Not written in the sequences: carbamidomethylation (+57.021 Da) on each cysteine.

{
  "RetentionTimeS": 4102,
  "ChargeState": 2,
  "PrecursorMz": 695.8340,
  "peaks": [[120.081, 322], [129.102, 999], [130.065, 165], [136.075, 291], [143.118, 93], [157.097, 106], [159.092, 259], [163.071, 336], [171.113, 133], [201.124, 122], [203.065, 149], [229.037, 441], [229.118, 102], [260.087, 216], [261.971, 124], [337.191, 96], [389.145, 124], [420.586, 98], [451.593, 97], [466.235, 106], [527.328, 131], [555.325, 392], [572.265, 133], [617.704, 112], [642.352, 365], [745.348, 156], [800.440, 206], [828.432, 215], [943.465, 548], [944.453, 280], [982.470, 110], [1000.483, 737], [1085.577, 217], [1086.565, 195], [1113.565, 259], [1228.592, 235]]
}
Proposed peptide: RPTSISWDGLDSG
Estimated confidence: 99%
Modifications: none
Molecular formula: C59H91N17O22
Calculated mass: 1389.6525 Da
Mass error: +0.7 ppm
Bonds covered: 7 of 12
Protein's organism: Homo sapiens
Observed mass: 1389.653 Da
Order not shown by the fragments: R1-I5, S12-G13
Fragment assignments: b9+ at 1000.483, b8+ at 943.465, b5+ at 555.325, b6+ at 642.352, y2+ at 163.071, Imm-W at 159.092, b10+ at 1113.565, b11+ at 1228.592, a10+ at 1085.577, y3-H2O+ at 260.087, b7+ at 828.432, a7+ at 800.440, internal-DS at 203.065, internal-GL at 171.113, a5+ at 527.328, internal-SWD at 389.145, internal-SI at 201.124, b9-H2O+ at 982.470, internal-LD at 229.118, internal-GL-CO at 143.118

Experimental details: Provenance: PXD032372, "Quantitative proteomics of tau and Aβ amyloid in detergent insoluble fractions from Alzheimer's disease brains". In terms of species, the sample is from Homo sapiens. 1% sarkosyl extraction of frontal cortex, 100,000g pellet, trypsin or Lys-N digestion, stable isotope labelled standards, label-free LC-MS/MS on Orbitrap. Recorded for this sample: material: frontal cortex; clinical group: Alzheimer's disease. Digestion of the proteins employed Lys-N. Fragmentation: HCD; instrument: Orbitrap Eclipse.